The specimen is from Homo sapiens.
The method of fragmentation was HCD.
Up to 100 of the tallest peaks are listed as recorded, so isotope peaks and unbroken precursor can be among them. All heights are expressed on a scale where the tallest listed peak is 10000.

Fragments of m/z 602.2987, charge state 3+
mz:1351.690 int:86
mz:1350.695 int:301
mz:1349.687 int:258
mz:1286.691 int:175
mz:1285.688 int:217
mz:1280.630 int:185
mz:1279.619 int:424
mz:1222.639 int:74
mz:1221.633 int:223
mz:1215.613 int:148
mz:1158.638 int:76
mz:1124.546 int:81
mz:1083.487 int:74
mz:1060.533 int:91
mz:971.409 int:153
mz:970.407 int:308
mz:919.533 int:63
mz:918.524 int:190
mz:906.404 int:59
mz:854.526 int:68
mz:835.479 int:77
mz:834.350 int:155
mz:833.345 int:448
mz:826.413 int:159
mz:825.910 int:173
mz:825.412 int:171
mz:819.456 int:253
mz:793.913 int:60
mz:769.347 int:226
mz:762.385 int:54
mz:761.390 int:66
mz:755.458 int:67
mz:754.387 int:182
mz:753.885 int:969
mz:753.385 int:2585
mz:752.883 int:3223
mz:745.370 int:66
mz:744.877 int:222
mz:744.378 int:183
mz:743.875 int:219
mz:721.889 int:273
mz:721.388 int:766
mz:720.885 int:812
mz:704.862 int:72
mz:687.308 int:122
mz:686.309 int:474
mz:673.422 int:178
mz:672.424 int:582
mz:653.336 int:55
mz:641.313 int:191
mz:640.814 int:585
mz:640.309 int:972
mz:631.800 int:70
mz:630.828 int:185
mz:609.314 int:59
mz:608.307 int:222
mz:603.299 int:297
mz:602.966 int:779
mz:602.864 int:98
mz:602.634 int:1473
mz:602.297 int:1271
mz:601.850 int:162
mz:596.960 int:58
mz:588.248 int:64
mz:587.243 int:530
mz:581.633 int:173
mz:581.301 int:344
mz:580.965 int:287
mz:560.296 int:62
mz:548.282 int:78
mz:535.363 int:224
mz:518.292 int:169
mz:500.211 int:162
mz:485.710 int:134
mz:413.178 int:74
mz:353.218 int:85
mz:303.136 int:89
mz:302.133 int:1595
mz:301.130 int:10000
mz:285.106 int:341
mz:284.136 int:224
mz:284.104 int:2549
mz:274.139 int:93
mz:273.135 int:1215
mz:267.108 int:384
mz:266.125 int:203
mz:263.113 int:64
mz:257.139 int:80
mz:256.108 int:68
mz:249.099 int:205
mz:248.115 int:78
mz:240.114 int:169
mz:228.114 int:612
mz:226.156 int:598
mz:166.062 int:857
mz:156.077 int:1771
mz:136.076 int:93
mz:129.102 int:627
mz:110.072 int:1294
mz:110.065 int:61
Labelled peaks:
y1: 156.077
y2: 284.136
y3: 413.178
y4: 500.211
y5: 587.243
y6: 686.309
y7: 833.345
y8: 970.407
y8²⁺: 485.710
y9: 1083.487
y11: 1279.619
y11²⁺: 640.309
y13²⁺: 752.883
b2: 301.130
b7: 835.479
b9²⁺: 560.296
b14²⁺: 825.412
y2-H2O: 266.125
y2-NH3: 267.108
y7-CH4SO: 769.347
y8-CH4SO: 906.404
y11-CH4SO: 1215.613
y11-CH4SO²⁺: 608.307
y11-NH3²⁺: 631.800
y13-CH4SO²⁺: 720.885
y13-H2O²⁺: 743.875
a2: 273.135
p-CH4SO³⁺: 580.965
p³⁺: 602.297
PK internal: 226.156
VSS internal: 274.139
PKPVL internal: 535.363
PKPVLH internal: 672.424
immonium H: 110.072
immonium Y: 136.076
b2+i: 302.133
b2+2i: 303.136
p-CH4SO³⁺+i: 581.301
p-CH4SO³⁺+2i: 581.633
y5+i: 588.248
p³⁺+i: 602.634
p³⁺+2i: 602.966
p³⁺+3i: 603.299
y11²⁺+i: 640.814
y11²⁺+2i: 641.313
PKPVLH internal+i: 673.422
y6+i: 687.308
y13-CH4SO²⁺+i: 721.388
y13-CH4SO²⁺+2i: 721.889
y13-H2O²⁺+i: 744.378
y13-H2O²⁺+2i: 744.877
y13²⁺+i: 753.385
y13²⁺+2i: 753.885
y13²⁺+3i: 754.387
b14²⁺+i: 825.910
b14²⁺+2i: 826.413
y7+i: 834.350
y8+i: 971.409
y11+i: 1280.630
First choice: YHPKPVLHM(+15.99)VSSEQH (confidence 0.99)
Modified residues: oxidation on M9
Elemental formula: C80H121N23O23S
Mass error: +0.9 ppm
Source protein: Tyrosine-protein phosphatase non-receptor type 12 (PTPN12, Q05209)
Protein positions: 387-401
Species: Homo sapiens
Stretches of unproven order: Y1-H2, P3-K4, P5-V6